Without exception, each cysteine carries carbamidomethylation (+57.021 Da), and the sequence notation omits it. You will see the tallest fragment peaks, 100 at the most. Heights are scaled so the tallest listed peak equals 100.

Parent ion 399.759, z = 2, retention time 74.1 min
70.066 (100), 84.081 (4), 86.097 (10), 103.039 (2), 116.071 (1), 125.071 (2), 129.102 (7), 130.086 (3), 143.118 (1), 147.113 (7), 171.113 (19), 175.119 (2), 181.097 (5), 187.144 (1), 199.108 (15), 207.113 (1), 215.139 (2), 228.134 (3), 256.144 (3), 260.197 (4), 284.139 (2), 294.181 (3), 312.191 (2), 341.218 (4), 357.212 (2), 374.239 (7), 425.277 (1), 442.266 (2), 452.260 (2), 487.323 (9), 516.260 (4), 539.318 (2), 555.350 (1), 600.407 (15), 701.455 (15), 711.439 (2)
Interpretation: PTIINLK
P(correct): 0.99
Mods: none
Bonds covered: 6 of 6
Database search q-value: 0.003
Protein's organism: Cryptococcus neoformans
Observed mass: 797.503 Da
Order taken from the database: none
What each peak is: 70.07 is imm. P | 84.08 is imm. K-17 | 86.10 is imm. L/I | 129.10 is y(1)-18 | 130.09 is y(1)-17 | 147.11 is y(1) | 171.11 is a(2) | 181.10 is b(2)-18 | 187.14 is int. TI-28 | 199.11 is b(2) | 215.14 is int. TI | 228.13 is int. IN | 260.20 is y(2) | 294.18 is b(3)-18 | 312.19 is b(3) | 341.22 is int. IIN | 357.21 is y(3)-17 | 374.24 is y(3) | 425.28 is b(4) | 442.27 is int. TIIN | 487.32 is y(4) | 539.32 is b(5) | 600.41 is y(5) | 701.46 is y(6)

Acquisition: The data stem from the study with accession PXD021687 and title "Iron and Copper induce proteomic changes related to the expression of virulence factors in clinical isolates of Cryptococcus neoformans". Sample from Cryptococcus neoformans VNI. Cells were broken by bead beating in lysis buffer and the cytoplasmic extract was cleaned on a concentrator gel. Proteins were reduced, alkylated and digested in-gel with trypsin. Label-free nanoLC-MS/MS was run on an EASY-nLC1000 with a Q Exactive HF. Experimental condition: strain: clinical isolate 2807 (VNI); material: cytoplasmic protein extract of yeast cells; medium: minimal medium. enzyme=trypsin. What were the spectra measured on? Q Exactive HF.